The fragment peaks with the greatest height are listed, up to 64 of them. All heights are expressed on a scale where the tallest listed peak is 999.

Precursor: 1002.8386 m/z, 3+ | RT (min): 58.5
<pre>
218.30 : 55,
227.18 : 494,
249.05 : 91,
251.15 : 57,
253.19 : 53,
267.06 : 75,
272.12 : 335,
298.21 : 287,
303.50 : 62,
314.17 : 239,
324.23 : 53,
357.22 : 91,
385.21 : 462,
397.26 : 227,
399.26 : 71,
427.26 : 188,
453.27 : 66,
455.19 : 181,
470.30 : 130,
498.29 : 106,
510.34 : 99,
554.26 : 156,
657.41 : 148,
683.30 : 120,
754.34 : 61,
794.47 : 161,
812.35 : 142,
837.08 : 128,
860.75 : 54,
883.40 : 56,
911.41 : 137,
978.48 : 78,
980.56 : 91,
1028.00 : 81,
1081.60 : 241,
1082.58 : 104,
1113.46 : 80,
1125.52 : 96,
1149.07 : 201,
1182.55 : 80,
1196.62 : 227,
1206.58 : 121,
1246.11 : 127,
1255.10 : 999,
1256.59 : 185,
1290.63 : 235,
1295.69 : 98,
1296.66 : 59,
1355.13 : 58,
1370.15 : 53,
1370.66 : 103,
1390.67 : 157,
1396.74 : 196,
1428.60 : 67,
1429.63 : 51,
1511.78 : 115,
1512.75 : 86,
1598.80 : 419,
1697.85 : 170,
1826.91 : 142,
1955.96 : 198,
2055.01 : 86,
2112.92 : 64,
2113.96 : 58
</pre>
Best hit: ILAEAPDGGQVEEVSDTVDTWHFIHLK (firm)
PTMs: none
Formula: C135H204N34O44
Monoisotopic mass: 3005.4771 Da
Mass error: +5.6 ppm
Bond coverage: 20 of 26
Peak identities:
<pre>
218.30 : 55 ?,
227.18 : 494 b2,
249.05 : 91 ?,
251.15 : 57 int IH,
253.19 : 53 ?,
267.06 : 75 ?,
272.12 : 335 int AEA,
298.21 : 287 b3,
303.50 : 62 ?,
314.17 : 239 int LAE,
324.23 : 53 ?,
357.22 : 91 ?,
385.21 : 462 int LAEA,
397.26 : 227 y3,
399.26 : 71 a4,
427.26 : 188 b4,
453.27 : 66 ?,
455.19 : 181 int PDGGQ,
470.30 : 130 a5,
498.29 : 106 b5,
510.34 : 99 y4,
554.26 : 156 int PDGGQV,
657.41 : 148 y5,
683.30 : 120 ?,
754.34 : 61 ?,
794.47 : 161 y6,
812.35 : 142 ?,
837.08 : 128 ?,
860.75 : 54 ?,
883.40 : 56 ?,
911.41 : 137 ?,
978.48 : 78 y16²⁺,
980.56 : 91 ?,
1028.00 : 81 ?,
1081.60 : 241 y8,
1082.58 : 104 ?,
1113.46 : 80 ?,
1125.52 : 96 ?,
1149.07 : 201 y20²⁺,
1182.55 : 80 ?,
1196.62 : 227 y9,
1206.58 : 121 y21²⁺,
1246.11 : 127 y22-H2O²⁺,
1255.10 : 999 y22²⁺,
1256.59 : 185 ?,
1290.63 : 235 y23²⁺,
1295.69 : 98 y10,
1296.66 : 59 ?,
1355.13 : 58 ?,
1370.15 : 53 ?,
1370.66 : 103 ?,
1390.67 : 157 y25²⁺,
1396.74 : 196 y11,
1428.60 : 67 ?,
1429.63 : 51 ?,
1511.78 : 115 y12,
1512.75 : 86 ?,
1598.80 : 419 y13,
1697.85 : 170 y14,
1826.91 : 142 y15,
1955.96 : 198 y16,
2055.01 : 86 y17,
2112.92 : 64 ?,
2113.96 : 58 ?
</pre>

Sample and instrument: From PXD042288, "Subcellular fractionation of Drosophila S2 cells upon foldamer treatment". Species: Drosophila melanogaster. The sample: material: cultured cells; medium: Schneider's Drosophila medium; time: 48 h. Protein cleavage by trypsin. Instrument and fragmentation method: Q Exactive HF, HCD.